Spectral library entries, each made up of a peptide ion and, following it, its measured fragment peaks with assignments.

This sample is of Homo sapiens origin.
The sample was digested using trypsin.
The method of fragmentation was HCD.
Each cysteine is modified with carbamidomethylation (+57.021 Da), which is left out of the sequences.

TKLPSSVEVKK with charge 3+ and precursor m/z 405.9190
```
* [110.073]=13
* [129.103]=100 "y1-H2O"
* [130.087]=17 "y1-NH3"
* [147.114]=25 "y1"
* [169.135]=22
* [197.130]=7
* [228.172]=8 "int. VK"
* [230.152]=18 "b2"
* [232.063]=10
* [258.147]=11
* [275.210]=14 "y2"
* [301.143]=13
* [318.193]=8
* [325.226]=10 "b3-H2O"
* [343.237]=18 "b3"
* [374.279]=16 "y3"
* [388.258]=7
* [389.992]=8
* [409.225]=10
* [428.289]=9
* [431.241]=7
* [437.259]=54 "y8++"
* [460.697]=10
* [463.200]=7
* [485.311]=13 "y4-H2O"
* [493.803]=14 "y9++"
* [503.323]=40 "y4"
* [507.209]=11
* [516.216]=18
* [572.761]=7
* [596.345]=11 "b6-H2O"
* [600.315]=11
* [602.390]=8 "y5"
* [613.374]=25
* [614.362]=27 "b6"
* [689.425]=15 "y6"
* [712.445]=16
* [713.428]=9 "b7"
* [776.458]=21 "y7"
* [873.516]=12 "y8"
```
Conf.: secure